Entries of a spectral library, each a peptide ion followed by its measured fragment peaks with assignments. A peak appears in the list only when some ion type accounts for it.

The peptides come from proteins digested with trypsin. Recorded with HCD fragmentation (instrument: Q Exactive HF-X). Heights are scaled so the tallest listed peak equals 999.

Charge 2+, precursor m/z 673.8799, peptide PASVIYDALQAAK
	[129.10,280] <y1-H2O>
	[130.09,76] <y1-NH3>
	[136.08,81] <imm(Y)>
	[141.10,323] <a2>
	[147.12,175] <y1>
	[169.10,364] <b2>
	[201.13,195] <y2-NH3>
	[218.15,100] <y2>
	[238.12,138] <b3-H2O>
	[256.13,301] <b3>
	[327.21,146] <a4>
	[337.19,248] <b4-H2O>
	[355.20,290] <b4>
	[468.29,85] <b5>
	[601.38,96] <y6>
	[716.41,129] <y7>
	[879.47,390] <y8>
	[930.51,999] <b9>
	[992.56,348] <y9>
	[1091.62,88] <y10>
	[1178.66,224] <y11>
	[1249.70,80] <y12>
Probability correct: 0.99

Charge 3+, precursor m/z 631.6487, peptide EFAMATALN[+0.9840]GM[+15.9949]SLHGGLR
	[102.06,300] <a1>
	[104.05,301] <imm(M)>
	[120.08,649] <imm(F)>
	[145.10,160] <internal AT-CO>
	[173.09,355] <internal AT>
	[173.13,299] <internal SL-CO>
	[175.09,178] <internal AM-CO>
	[175.12,240] <y1>
	[201.13,359] <internal SL>
	[203.09,232] <internal AM>
	[226.12,385] <internal ATA-H2O>
	[244.13,160] <internal ATA>
	[249.13,959] <a2>
	[259.11,212] <b2-H2O>
	[277.12,550] <b2>
	[330.15,659] <b3-H2O>
	[348.16,541] <b3>
	[402.25,513] <y4>
	[461.19,182] <b4-H2O>
	[472.25,415] <y9^2>
	[497.76,307] <y10-CH4SO^2>
	[520.76,136] <y10-H2O^2>
	[529.76,999] <y10^2>
	[539.31,503] <y5>
	[554.31,310] <y11-CH4SO^2>
	[586.31,685] <y11^2>
	[621.82,338] <y12^2>
	[663.34,135] <y13-H2O^2>
	[672.35,362] <y13^2>
	[707.87,240] <y14^2>
	[739.43,281] <y7>
	[943.49,212] <y9>
	[994.52,310] <y10-CH4SO>
	[1058.52,671] <y10>
Probability correct: 0.99